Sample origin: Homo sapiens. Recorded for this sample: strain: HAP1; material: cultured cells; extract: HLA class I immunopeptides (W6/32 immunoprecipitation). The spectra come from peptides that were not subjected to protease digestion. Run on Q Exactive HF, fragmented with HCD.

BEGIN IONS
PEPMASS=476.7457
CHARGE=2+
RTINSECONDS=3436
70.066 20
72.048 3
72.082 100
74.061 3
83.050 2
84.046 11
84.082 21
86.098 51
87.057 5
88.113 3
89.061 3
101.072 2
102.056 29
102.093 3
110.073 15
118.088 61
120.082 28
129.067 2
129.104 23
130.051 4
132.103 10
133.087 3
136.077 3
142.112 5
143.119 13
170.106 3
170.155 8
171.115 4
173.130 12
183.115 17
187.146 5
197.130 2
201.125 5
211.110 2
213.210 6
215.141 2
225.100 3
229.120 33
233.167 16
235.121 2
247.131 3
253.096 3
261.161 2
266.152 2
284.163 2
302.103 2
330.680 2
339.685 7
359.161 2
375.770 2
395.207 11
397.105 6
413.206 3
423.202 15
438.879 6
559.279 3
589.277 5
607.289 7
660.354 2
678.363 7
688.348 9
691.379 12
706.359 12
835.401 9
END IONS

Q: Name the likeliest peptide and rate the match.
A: GLDHPSVEV
Est. probability: 99%
Lower-ranked matches: none

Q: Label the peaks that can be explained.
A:
ion	m/z
y1	118.088
y2	247.131
b2	171.115
b4	423.202
b6	607.289
b7	706.359
b8	835.401
y2-H2O	229.120
b6-H2O	589.277
b7-H2O	688.348
a2	143.119
a4	395.207
a7	678.363
int DH-CO	225.100
int HP	235.121
int DH	253.096
int PSV-H2O	266.152
int PSV	284.163
int PSVE	413.206
imm. P	70.066
imm. V	72.082
imm. E-H2O	84.046
imm. L/I	86.098
imm. E	102.056
imm. H	110.073